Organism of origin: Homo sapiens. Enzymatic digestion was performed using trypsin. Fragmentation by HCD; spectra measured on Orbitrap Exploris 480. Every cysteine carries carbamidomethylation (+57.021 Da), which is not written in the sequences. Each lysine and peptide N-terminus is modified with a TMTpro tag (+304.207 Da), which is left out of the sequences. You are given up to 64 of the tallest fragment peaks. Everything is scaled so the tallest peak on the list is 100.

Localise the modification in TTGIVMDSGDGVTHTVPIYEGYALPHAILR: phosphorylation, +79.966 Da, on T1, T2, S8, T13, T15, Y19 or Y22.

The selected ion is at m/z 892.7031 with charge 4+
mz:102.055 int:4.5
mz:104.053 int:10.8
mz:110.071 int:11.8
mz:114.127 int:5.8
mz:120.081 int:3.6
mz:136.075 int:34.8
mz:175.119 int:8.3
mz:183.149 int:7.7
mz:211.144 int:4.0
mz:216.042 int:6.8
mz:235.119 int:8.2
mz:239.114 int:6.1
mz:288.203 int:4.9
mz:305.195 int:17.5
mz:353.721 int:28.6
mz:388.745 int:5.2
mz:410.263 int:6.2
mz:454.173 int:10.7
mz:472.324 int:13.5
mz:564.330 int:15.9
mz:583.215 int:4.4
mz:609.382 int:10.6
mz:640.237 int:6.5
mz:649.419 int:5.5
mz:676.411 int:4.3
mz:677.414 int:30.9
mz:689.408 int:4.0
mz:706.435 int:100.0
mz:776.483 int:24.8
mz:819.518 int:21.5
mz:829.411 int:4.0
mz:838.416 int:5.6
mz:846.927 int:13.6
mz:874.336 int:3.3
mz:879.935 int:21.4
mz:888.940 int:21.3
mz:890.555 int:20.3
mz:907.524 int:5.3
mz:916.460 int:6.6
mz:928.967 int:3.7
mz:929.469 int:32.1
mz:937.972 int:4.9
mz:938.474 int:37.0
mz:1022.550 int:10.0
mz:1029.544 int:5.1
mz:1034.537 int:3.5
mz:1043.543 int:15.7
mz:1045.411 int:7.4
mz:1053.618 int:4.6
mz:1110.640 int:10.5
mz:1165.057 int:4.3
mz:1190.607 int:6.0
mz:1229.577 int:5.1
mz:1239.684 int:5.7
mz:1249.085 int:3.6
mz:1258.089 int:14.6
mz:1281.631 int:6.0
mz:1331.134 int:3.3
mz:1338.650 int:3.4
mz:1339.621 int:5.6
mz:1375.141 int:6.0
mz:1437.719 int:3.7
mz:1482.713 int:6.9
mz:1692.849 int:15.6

Modified at Y19: TTGIVMDSGDGVTHTVPIY(+79.97)EGYALPHAILR. Ion evidence (y(10)+ at 1110.640, y(11)+ at 1239.684 and b(21)++ at 1258.089) fits Y19, not Y22. The fragment evidence, b(15)++ at 888.940, b(18)++ at 1043.543 and y(14)+ at 1692.849, agrees with Y19 but not with T15. Looking at b(15)++ at 888.940, b(16)++ at 938.474 and b(18)++ at 1043.543, the match is with Y19, not with T13.

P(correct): 99%
Peak annotations:
mz,ion
102.055,Imm-E
104.053,Imm-M
110.071,Imm-H
136.075,Imm-Y
175.119,y(1)+
183.149,int. PI-CO
211.144,int. PI
216.042,Imm-Y(ph)
235.119,int. PH
239.114,int. TH
288.203,y(2)+
305.195,y(5)++
353.721,y(6)++
410.263,y(7)++
454.173,int. PIY(+79.97)
472.324,y(4)+
564.330,b(3)+
583.215,int. PIY(+79.97)E
609.382,y(5)+
640.237,int. PIY(+79.97)EG
649.419,a(4)+
677.414,b(4)+
689.408,y(6)-NH3+
706.435,y(6)+
776.483,b(5)+
819.518,y(7)+
829.411,b(14)-H2O++
838.416,b(14)++
846.927,y(14)++
879.935,b(15)-H2O++
888.940,b(15)++
890.555,y(8)+
907.524,b(6)+
929.469,b(16)-H2O++
937.972,y(16)-H2O++
938.474,b(16)++
1022.550,b(7)+
1034.537,b(18)-H2O++
1043.543,b(18)++
1053.618,y(9)+
1110.640,y(10)+
1165.057,b(19)++
1229.577,b(20)++
1239.684,y(11)+
1249.085,b(21)-H2O++
1258.089,b(21)++
1281.631,b(10)+
1331.134,y(24)++
1338.650,b(11)+
1339.621,b(22)++
1375.141,b(23)++
1437.719,b(12)+
1482.713,y(12)+
1692.849,y(14)+